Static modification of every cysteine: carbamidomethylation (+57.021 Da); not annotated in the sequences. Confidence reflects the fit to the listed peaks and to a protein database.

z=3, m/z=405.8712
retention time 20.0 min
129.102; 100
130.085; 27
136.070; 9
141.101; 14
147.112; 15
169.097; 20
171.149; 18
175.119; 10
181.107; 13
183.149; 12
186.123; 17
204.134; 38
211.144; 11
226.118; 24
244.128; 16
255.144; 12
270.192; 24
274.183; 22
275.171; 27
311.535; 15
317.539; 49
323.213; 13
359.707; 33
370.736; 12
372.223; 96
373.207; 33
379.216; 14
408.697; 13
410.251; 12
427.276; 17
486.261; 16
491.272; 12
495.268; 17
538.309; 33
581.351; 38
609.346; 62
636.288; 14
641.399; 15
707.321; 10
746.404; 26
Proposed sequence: RLS(ph)AQAHPAGK
Certainty: very high
Alternatives: nothing close
Modifications: phosphorylation on S3
Chemical formula: C48H83N18O17P
Calculated mass: 1214.5921 Da
Precursor error: -0.3 ppm
Intensity explained: 63%
Backbone bonds with an ion: 7 of 10
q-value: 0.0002
Source protein: Autophagy-related protein 2 homolog A (ATG2A, Q2TAZ0)
Protein positions: 401-411
Observed mass: 1214.592 Da
Stretches of unproven order: R1-L2, S3-Q5
Identified fragments:
129.102; 100 "y1-H2O"
130.085; 27 "y1-NH3"
136.070; 9 "none"
141.101; 14 "PA-CO internal"
147.112; 15 "y1"
169.097; 20 "PA internal"
171.149; 18 "none"
175.119; 10 "none"
181.107; 13 "none"
183.149; 12 "none"
186.123; 17 "y2-H2O"
204.134; 38 "y2"
211.144; 11 "none"
226.118; 24 "PAG internal"
244.128; 16 "none"
255.144; 12 "y5^2"
270.192; 24 "b2"
274.183; 22 "none"
275.171; 27 "y3"
311.535; 15 "none"
317.539; 49 "none"
323.213; 13 "none"
359.707; 33 "none"
370.736; 12 "none"
372.223; 96 "y4"
373.207; 33 "precursor-H3PO4^3"
379.216; 14 "none"
408.697; 13 "none"
410.251; 12 "b4-H3PO4"
427.276; 17 "none"
486.261; 16 "b10-H3PO4^2"
491.272; 12 "none"
495.268; 17 "none"
538.309; 33 "b5-H3PO4"
581.351; 38 "none"
609.346; 62 "b6-H3PO4"
636.288; 14 "b5"
641.399; 15 "none"
707.321; 10 "b6"
746.404; 26 "b7-H3PO4"

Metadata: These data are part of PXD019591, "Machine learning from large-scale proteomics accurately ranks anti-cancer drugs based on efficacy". Sample source (organism): Homo sapiens. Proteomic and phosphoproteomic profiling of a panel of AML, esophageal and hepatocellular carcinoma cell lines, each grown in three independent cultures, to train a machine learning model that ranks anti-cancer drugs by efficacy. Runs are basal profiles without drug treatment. Sample details: material: cancer cell line. Cleaved with trypsin. These spectra were measured on Q Exactive Plus.